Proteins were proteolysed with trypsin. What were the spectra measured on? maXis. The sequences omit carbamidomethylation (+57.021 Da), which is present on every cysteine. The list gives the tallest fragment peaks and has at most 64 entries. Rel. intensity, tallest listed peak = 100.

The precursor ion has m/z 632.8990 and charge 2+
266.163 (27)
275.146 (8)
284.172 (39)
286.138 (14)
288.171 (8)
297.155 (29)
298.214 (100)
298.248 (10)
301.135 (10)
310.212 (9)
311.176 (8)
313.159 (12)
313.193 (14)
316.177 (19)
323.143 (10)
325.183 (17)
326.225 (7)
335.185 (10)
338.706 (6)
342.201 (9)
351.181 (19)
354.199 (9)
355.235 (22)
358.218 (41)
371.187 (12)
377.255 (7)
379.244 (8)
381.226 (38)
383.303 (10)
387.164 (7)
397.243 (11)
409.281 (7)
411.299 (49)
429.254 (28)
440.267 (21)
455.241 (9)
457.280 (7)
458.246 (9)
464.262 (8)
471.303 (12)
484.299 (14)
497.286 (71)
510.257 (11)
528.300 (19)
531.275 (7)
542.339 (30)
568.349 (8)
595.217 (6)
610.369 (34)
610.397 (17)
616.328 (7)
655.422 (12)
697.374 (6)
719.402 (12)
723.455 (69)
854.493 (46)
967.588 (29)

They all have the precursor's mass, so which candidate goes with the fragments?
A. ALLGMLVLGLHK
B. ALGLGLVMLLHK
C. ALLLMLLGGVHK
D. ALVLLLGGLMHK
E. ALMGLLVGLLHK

Option C, ALLLMLLGGVHK. The counts of b and y ions that match are 5 for A, 2 for B, 12 for C, 2 for D and 1 for E.

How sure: very high
Matched peaks: 266.163 = y2-H2O | 284.172 = y2 | 298.214 = b3 | 351.181 = internal GGVH | 358.218 = internal LLM | 383.303 = a4 | 411.299 = b4 | 440.267 = y4 | 471.303 = internal LLLM | 484.299 = y9²⁺ | 497.286 = y5 | 542.339 = b5 | 610.369 = y6 | 655.422 = b6 | 723.455 = y7 | 854.493 = y8 | 967.588 = y9